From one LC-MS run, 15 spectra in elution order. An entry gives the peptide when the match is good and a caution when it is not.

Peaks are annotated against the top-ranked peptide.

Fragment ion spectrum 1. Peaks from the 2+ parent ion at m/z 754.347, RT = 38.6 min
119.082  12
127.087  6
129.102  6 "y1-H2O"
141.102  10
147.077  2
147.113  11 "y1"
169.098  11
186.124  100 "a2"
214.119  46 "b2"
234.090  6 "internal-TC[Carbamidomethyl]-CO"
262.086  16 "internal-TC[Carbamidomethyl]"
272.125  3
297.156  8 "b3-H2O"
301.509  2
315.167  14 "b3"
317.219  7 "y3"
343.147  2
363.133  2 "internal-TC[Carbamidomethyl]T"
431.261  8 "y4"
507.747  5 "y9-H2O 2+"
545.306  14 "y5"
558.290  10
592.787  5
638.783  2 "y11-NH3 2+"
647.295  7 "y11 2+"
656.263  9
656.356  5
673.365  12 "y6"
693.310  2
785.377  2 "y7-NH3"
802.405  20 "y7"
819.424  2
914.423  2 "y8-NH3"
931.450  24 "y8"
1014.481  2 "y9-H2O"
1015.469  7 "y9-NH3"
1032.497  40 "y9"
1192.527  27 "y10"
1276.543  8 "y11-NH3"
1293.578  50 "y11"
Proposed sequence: NVTC[Carbamidomethyl]TEEQNNGLK isolated at M+1
Match confidence: 0.99
Chemical formula: C59H99N19O25S

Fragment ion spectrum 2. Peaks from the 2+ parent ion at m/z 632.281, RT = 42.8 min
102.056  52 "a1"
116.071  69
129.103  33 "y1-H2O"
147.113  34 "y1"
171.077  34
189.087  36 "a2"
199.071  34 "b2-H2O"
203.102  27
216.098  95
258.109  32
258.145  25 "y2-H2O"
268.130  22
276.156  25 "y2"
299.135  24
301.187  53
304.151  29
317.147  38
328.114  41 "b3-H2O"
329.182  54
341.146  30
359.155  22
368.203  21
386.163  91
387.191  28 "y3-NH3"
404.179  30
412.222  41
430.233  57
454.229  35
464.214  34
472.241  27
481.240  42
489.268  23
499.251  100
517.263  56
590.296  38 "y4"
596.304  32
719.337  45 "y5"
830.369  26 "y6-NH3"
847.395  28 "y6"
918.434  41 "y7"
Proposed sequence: ESEAQEWQQ[Deamidated]K
Match confidence: 0.99
Chemical formula: C53H78N14O22

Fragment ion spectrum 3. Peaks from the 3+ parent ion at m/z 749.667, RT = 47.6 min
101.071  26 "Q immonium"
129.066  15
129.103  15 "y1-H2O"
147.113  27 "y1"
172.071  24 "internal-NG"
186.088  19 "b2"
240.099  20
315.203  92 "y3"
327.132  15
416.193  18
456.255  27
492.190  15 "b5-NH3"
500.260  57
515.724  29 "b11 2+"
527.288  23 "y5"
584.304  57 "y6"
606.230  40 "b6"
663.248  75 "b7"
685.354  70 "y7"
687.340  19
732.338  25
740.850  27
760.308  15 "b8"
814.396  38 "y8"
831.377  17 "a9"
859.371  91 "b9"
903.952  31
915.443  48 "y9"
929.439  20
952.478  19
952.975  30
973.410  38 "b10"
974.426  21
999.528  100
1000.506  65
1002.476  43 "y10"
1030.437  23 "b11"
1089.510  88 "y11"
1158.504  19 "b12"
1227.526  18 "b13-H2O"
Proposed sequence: ANGEHN[Ammonia-loss]GPVNGQSSTETGPDPAK
Match confidence: 0.50
Could also be: AN[Ammonia-loss]GEHNGPVNGQSSTETGPDPAK - 0.10
Positional isomers that this scan does not fully resolve.

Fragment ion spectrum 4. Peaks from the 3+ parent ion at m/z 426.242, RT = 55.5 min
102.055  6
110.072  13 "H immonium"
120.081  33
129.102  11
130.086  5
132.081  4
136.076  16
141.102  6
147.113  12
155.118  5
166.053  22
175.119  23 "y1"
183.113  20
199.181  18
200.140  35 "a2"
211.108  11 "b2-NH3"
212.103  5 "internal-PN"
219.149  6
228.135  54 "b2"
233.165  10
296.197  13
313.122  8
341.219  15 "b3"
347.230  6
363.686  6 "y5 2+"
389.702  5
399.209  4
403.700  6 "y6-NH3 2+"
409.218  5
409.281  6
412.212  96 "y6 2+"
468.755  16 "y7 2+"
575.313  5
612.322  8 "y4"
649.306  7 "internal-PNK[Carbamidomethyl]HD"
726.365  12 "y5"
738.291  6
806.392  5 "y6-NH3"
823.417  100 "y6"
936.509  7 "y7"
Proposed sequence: INLIPNK[Carbamidomethyl]HDR
Match confidence: 0.50
Could also be: INLIPNKH[Carbamidomethyl]DR - 0.20
Positional isomers that this scan does not fully resolve.

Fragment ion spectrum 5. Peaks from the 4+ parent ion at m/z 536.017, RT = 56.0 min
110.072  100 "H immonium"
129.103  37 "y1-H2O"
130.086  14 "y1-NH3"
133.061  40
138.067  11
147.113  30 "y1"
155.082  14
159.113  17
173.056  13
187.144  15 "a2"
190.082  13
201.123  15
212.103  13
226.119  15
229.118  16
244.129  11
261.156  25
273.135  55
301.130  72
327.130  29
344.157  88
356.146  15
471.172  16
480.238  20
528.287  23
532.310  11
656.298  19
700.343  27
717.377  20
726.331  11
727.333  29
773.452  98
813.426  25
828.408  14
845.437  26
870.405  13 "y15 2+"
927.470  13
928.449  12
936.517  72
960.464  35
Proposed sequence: LTSVLTTHHHWDHAGGNEK isolated at M+1
Match confidence: 0.60

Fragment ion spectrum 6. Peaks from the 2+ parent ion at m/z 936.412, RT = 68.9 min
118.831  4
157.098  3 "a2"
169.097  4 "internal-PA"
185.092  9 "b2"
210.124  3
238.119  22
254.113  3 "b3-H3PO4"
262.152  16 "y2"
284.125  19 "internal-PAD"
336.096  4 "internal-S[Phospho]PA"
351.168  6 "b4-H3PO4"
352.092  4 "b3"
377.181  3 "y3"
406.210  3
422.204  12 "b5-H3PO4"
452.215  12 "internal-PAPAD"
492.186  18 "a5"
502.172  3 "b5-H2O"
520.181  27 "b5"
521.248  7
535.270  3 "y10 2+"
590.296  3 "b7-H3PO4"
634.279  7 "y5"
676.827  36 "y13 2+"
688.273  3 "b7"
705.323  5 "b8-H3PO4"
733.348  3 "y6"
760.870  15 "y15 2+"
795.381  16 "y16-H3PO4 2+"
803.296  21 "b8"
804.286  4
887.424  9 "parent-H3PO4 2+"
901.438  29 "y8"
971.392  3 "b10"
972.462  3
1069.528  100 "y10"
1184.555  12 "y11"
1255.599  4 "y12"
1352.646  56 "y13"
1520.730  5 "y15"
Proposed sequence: SPS[Phospho]PAPADPAPAVQEDSR
Match confidence: 0.99
Chemical formula: C75H119N22O32P

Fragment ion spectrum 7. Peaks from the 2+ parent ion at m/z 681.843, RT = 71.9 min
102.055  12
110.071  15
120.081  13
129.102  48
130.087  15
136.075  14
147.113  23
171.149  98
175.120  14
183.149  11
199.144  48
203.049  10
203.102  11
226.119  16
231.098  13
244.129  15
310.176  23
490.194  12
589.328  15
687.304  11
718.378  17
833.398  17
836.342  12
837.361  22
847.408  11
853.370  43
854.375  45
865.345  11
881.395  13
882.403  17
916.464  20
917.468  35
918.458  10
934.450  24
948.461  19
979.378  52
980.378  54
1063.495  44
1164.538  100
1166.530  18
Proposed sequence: none found

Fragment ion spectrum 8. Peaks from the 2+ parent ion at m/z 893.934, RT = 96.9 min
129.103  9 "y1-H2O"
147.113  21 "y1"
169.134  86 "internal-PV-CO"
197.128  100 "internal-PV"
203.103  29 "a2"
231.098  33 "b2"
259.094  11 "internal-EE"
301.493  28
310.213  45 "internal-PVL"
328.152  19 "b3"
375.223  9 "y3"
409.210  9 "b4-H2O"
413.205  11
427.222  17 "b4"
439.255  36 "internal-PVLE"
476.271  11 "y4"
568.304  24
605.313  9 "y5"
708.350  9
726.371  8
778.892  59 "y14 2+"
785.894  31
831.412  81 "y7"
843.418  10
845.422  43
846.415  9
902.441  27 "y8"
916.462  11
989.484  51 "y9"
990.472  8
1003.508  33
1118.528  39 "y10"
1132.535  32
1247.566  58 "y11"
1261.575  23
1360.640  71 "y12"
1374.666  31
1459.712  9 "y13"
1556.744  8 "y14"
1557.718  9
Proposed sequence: SE[Methyl]PVLEESAPEETVEK
Match confidence: 0.85
Chemical formula: C76H123N17O32

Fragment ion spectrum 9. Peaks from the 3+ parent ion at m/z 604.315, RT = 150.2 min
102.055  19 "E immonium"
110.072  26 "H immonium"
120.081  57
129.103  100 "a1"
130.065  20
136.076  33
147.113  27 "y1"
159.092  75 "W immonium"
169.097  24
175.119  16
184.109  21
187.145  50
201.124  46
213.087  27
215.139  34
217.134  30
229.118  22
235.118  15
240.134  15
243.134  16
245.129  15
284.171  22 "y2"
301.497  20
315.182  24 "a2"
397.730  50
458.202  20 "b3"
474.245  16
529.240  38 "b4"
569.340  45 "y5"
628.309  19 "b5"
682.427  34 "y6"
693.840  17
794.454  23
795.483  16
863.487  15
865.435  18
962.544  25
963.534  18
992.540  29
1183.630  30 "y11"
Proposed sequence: [Carbamidomethyl]-VWDAVSGDELITLAHK
Match confidence: 0.40

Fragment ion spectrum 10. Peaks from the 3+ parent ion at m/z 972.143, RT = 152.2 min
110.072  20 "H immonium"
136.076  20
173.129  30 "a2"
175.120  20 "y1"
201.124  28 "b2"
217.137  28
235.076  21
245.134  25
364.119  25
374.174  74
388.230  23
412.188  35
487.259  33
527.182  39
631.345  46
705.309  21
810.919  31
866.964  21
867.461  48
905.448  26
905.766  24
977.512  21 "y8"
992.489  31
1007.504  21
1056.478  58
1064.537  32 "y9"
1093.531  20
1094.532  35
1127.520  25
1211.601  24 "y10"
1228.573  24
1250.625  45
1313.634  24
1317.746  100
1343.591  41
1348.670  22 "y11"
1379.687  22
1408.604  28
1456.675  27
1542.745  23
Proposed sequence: SLTNDWEDHLAVK[Carbamidomethyl]HFSVEGQLEFR
Match confidence: 0.20
Could also be: SLTNDWEDH[Carbamidomethyl]LAVKHFSVEGQLEFR - 0.10
Positional isomers that this scan does not fully resolve.

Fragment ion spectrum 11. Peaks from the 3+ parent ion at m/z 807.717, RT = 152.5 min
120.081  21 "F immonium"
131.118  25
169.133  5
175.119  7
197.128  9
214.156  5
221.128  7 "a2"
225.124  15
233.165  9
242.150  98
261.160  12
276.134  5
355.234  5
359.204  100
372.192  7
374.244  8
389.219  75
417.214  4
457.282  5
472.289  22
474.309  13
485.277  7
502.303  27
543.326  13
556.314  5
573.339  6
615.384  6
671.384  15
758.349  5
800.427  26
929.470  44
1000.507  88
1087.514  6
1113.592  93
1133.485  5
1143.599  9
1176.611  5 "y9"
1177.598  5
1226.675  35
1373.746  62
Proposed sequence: FTDDDK[Carbamidomethyl]TDHLSWEWNLTIK
Match confidence: 0.20
Could also be: FTDDDKTDH[Carbamidomethyl]LSWEWNLTIK - 0.10; [Carbamidomethyl]-FTDDDKTDHLSWEWNLTIK - 0.05
Positional isomers that this scan does not fully resolve.

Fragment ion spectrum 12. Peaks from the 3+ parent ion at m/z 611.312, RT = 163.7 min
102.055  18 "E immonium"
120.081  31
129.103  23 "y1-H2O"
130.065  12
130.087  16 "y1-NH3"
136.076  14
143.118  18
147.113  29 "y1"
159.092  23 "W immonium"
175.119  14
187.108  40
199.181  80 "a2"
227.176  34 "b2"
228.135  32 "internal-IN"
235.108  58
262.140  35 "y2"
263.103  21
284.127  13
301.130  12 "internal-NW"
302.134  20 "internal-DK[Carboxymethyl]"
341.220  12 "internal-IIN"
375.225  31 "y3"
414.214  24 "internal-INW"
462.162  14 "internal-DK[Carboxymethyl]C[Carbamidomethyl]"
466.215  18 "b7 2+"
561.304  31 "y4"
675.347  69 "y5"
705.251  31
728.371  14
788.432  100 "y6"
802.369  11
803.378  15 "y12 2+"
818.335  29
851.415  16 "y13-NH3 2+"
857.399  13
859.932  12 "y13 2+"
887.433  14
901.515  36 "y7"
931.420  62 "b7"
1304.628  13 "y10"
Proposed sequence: ILDK[Carboxymethyl]C[Carbamidomethyl]NEIINWLDK
Match confidence: 0.75

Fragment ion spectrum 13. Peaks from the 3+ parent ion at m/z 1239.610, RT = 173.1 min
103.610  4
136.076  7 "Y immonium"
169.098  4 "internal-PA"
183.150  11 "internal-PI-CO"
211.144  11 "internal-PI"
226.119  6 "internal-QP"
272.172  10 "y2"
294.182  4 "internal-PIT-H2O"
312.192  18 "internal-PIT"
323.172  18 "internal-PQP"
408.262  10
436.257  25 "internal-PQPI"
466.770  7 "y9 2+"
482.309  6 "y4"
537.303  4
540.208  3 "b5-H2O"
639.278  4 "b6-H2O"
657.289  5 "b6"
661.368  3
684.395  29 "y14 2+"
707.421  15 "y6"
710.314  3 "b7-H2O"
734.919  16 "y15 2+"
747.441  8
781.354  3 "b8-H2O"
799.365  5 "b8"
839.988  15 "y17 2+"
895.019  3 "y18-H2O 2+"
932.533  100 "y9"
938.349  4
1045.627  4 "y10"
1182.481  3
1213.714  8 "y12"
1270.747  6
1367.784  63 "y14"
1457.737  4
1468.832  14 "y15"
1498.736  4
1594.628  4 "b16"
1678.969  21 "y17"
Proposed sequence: GSYSYVAAGSSGNDYDLMAQPITPGPAIPGAPQPIPR isolated at M+1
Match confidence: 0.90
Chemical formula: C165H251N43O53S

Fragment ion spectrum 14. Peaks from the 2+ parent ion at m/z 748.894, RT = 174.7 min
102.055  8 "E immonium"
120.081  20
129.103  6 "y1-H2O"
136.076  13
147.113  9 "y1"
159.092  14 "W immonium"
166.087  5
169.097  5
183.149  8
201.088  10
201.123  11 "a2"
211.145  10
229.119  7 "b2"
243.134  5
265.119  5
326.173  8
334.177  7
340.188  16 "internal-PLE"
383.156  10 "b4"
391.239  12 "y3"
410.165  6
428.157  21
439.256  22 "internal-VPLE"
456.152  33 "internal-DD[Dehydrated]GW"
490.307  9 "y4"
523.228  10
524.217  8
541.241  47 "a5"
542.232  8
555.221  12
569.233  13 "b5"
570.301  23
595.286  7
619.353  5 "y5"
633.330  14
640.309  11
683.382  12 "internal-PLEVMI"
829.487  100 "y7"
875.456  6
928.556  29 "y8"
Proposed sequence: LDD[Dehydrated]GWVPLEVMIK
Match confidence: 0.85
Chemical formula: C70H109N15O19S

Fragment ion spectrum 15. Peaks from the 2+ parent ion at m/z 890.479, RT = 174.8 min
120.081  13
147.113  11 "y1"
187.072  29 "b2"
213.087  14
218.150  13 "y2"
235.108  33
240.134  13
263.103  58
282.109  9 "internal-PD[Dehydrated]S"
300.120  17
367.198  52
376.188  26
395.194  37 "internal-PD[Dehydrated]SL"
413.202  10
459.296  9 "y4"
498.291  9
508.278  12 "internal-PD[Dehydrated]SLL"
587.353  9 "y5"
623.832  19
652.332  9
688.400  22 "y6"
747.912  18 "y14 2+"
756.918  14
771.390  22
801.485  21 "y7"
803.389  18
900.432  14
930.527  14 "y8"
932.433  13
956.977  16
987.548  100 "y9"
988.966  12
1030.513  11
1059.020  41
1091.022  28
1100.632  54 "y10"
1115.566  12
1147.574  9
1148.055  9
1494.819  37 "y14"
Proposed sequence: DAVPD[Dehydrated]SLLGELTQQLAK
Match confidence: 0.60
Could also be: DAVPDS[Dehydrated]LLGELTQQLAK - 0.30
Positional isomers that this scan does not fully resolve.

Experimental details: Digest: trypsin. Spectra were acquired by HCD fragmentation; the instrument was Q Exactive.